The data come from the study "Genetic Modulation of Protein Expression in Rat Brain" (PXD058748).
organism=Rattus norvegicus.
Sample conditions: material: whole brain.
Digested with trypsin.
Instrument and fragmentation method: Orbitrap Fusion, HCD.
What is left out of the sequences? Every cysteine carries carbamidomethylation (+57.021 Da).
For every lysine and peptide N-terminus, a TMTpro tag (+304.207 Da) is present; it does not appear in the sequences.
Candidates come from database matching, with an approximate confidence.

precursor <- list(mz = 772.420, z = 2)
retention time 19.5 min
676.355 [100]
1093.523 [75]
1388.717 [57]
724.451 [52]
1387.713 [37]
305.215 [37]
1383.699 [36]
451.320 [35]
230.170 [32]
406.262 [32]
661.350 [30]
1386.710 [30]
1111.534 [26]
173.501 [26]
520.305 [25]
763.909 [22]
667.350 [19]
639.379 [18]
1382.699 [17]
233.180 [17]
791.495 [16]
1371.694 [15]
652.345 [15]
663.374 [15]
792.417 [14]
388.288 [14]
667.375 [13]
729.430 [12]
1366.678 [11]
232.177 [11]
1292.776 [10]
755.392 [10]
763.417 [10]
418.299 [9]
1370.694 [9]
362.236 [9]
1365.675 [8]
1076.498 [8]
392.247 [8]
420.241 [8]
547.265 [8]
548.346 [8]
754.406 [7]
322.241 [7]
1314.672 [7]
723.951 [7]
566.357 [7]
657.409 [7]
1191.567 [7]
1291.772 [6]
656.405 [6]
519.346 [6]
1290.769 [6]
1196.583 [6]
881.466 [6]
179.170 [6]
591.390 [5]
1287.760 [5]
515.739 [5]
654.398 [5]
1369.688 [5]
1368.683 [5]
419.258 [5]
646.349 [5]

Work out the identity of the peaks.
1093.523 is b6, 305.215 is whole tag, 451.320 is y1, 763.909 is precursor-NH3 2+, 663.374 is b3, 792.417 is b4, 763.417 is precursor-H2O 2+, 1076.498 is b6-NH3, 392.247 is b1, 547.265 is b6 2+, 548.346 is b2, 881.466 is y4, 646.349 is b3-NH3

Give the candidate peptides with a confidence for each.
SRDEWDK
Est. probability: 98%

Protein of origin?
AMP deaminase 2 (Ampd2, Q02356), residues 493 to 499.

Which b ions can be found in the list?
b1, b2, b3, b4 and b6.

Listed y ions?
y1 and y4.